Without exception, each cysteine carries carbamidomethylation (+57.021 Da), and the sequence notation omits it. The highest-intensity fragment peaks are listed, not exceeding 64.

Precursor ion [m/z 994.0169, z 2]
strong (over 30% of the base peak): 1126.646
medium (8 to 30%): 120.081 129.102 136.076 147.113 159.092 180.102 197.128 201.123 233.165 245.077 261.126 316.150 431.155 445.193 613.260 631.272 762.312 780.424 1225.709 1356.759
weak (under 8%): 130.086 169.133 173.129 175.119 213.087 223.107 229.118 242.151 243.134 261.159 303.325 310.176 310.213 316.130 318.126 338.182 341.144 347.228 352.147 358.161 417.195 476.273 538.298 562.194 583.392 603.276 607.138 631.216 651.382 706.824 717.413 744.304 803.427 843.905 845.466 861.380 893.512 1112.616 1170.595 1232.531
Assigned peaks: -
Interpretation: no confident match

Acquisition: Sample details: organism: microbial mat metagenome (Epsilon- and Gammaproteobacteria); material: filamentous microbial biofilm; setting: shallow-water marine gas vent, about 3 m depth; extract: total protein, Laemmli buffer and urea, in-gel trypsin digest; method: label-free nanoLC-MS/MS, C18, Q Exactive HF, data-dependent acquisition. Digested with trypsin.